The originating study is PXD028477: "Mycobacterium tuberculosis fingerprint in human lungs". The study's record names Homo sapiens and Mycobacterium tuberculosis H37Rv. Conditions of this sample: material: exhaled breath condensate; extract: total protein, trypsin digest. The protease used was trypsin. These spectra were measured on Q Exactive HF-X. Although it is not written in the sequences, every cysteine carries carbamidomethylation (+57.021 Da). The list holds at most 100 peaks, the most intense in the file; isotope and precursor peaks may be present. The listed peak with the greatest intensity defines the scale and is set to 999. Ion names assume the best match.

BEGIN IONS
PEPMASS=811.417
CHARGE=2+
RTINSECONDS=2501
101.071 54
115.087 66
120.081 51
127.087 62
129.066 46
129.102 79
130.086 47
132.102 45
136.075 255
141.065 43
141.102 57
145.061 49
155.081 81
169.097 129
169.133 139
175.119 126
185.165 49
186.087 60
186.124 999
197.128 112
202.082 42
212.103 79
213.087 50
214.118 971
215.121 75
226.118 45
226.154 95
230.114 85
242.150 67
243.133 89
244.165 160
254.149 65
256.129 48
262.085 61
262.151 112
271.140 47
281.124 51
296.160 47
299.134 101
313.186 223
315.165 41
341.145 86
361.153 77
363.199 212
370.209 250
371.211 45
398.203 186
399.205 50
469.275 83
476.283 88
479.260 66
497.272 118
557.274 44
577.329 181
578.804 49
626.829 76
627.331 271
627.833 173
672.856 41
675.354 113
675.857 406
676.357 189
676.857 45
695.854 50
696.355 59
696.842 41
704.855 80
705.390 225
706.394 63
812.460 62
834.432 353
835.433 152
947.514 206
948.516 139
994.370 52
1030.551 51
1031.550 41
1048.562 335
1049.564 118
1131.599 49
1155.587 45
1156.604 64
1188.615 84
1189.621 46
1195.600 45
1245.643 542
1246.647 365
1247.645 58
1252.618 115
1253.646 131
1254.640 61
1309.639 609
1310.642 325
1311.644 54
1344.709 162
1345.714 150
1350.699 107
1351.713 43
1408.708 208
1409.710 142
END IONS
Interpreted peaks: 101.07: imm. Q, 175.12: y1, 186.12: a2, 212.10: int QT-H2O, 214.12: b2, 215.12: b2 iso1, 230.11: int QT, 243.13: int LE, 262.09: int GGM[Oxidation], 262.15: y2, 296.16: b3-NH3, 313.19: b3, 361.15: int VGGM[Oxidation], 363.20: y3, 370.21: b4, 371.21: b4 iso1, 476.28: y4, 577.33: y5, 672.86: y13-CH4SO++, 695.85: y13-H2O++, 696.36: y13-H2O++ iso1, 704.86: y13++, 705.39: y6, 706.39: y6 iso1, 834.43: y7, 835.43: y7 iso1, 947.51: y8, 948.52: y8 iso1, 1030.55: y9-H2O, 1031.55: y9-H2O iso1, 1048.56: y9, 1049.56: y9 iso1, 1131.60: y10-CH4SO, 1188.62: y11-CH4SO, 1189.62: y11-CH4SO iso1, 1195.60: y10, 1245.64: y12-CH4SO, 1246.65: y12-CH4SO iso1, 1247.65: y12-CH4SO iso2, 1252.62: y11, 1309.64: y12, 1310.64: y12 iso1, 1311.64: y12 iso2, 1344.71: y13-CH4SO, 1345.71: y13-CH4SO iso1, 1408.71: y13, 1409.71: y13 iso1
Best match: NVVGGM[Oxidation]TLEQTLTSR - 0.99
Mods: oxidation on M6
Elemental formula: C66H116N20O25S
Monoisotopic mass: 1620.8141 Da
Matched intensity: 65%
Backbone bonds with an ion: 13 of 14
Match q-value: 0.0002
From protein: Uncharacterized protein Rv1488 (Rv1488, P9WPR9)
Observed mass: 1620.819 Da
Order not shown by the fragments: N1-V2